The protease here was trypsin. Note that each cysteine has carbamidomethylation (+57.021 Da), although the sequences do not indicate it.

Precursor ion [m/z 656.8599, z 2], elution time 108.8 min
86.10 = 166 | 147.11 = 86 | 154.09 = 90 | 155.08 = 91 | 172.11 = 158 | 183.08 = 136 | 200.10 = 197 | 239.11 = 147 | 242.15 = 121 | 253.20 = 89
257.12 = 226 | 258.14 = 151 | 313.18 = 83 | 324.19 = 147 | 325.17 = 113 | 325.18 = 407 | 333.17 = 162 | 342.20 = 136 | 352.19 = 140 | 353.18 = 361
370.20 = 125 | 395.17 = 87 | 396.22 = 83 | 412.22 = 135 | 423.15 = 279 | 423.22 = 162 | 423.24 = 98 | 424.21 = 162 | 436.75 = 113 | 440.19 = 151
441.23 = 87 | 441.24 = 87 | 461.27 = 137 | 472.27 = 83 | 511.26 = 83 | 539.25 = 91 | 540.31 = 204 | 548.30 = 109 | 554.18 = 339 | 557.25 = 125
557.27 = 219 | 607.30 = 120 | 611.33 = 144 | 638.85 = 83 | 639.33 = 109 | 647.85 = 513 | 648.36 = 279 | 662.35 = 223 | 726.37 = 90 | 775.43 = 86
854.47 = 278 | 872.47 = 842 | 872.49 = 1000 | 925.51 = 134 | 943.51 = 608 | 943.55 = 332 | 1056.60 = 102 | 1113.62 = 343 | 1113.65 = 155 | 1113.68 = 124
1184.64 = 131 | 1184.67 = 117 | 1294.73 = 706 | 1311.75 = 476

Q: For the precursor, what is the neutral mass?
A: 1311.705 Da, calculated as (m/z − 1.00728) × 2.

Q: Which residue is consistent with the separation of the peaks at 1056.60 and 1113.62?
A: Here the gap is 57.02, a match for glycine (G) with its residue mass of 57.02.

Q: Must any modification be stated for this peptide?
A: No, none.

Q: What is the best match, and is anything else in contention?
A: QAGLAPLNSKGEK
Probability: 99%

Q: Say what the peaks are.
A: 872.49 -> y8, 943.51 -> y9, 353.18 -> b4-NH3, 1113.62 -> y11, 648.36 -> precursor-NH3^2+, 854.47 -> y8-H2O, 257.12 -> b3, 662.35 -> y6, 540.31 -> int. PLNSK, 86.10 -> L/I immonium, 333.17 -> y3, 424.21 -> b5-NH3, 172.11 -> a2, 239.11 -> b3-H2O, 352.19 -> b4-H2O, 461.27 -> y4, 183.08 -> b2-NH3, 412.22 -> int. PLNS, 925.51 -> y9-H2O, 370.20 -> b4, 1184.67 -> y12, 436.75 -> y8^2+, 548.30 -> y5, 1056.60 -> y10, 423.24 -> b5-H2O, 441.24 -> b5, 775.43 -> y7, 147.11 -> y1, 472.27 -> y9^2+

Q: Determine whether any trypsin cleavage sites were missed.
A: 1 skipped, after K10.

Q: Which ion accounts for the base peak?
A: m/z 872.49: y8, the last 8 residues (PLNSKGEK), charge 1+.

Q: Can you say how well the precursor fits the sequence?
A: The deviation from the calculated m/z of 656.8646 is -7.2 ppm.